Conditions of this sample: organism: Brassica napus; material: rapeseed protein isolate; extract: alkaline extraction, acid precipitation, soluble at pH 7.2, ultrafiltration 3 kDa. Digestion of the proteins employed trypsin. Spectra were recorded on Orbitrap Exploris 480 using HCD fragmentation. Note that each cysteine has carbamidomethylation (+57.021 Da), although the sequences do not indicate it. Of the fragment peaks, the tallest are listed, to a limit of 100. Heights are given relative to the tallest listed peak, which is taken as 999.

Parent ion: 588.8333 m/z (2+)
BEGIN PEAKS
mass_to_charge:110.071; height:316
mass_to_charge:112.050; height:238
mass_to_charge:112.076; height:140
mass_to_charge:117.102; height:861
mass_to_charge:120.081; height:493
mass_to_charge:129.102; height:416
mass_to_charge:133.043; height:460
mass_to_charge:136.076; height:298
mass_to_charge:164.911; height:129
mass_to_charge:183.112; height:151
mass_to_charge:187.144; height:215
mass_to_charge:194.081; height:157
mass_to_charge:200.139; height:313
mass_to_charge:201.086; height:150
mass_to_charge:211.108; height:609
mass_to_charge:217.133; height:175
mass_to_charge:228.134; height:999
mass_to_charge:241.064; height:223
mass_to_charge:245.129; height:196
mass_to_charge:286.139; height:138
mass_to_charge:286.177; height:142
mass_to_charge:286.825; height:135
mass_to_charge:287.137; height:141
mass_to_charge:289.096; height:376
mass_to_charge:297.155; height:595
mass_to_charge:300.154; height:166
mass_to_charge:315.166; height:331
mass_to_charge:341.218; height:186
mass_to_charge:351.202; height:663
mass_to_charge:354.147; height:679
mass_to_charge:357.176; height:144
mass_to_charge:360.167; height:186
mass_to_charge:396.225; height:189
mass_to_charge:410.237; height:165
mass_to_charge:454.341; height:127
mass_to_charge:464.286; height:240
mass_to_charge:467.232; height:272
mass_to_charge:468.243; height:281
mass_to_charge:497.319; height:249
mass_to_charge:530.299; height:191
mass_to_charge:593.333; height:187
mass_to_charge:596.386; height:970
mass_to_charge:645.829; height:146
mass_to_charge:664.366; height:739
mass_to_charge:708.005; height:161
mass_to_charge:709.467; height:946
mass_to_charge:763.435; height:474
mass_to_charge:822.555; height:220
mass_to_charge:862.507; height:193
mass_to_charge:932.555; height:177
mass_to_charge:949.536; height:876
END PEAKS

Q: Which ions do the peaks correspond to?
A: 351.202 is y3 +FGK; 464.286 is y4 +I; 593.333 is y5 +E; 664.366 is y6 +A; 763.435 is y7 +V; 862.507 is y8 +V; 949.536 is y9 +S; 228.134 is b2 +VQ; 315.166 is b3 +S; 129.102 is y1-H2O; 530.299 is y10-H2O^2; 211.108 is b2-NH3; 297.155 is b3-H2O; 396.225 is b4-H2O; 200.139 is a2; 201.086 is int AE; 286.177 is int SVV; 300.154 is int VAE; 120.081 is imm(F)

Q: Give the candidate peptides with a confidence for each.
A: VQSVVAEIFGK
Reliability: 0.99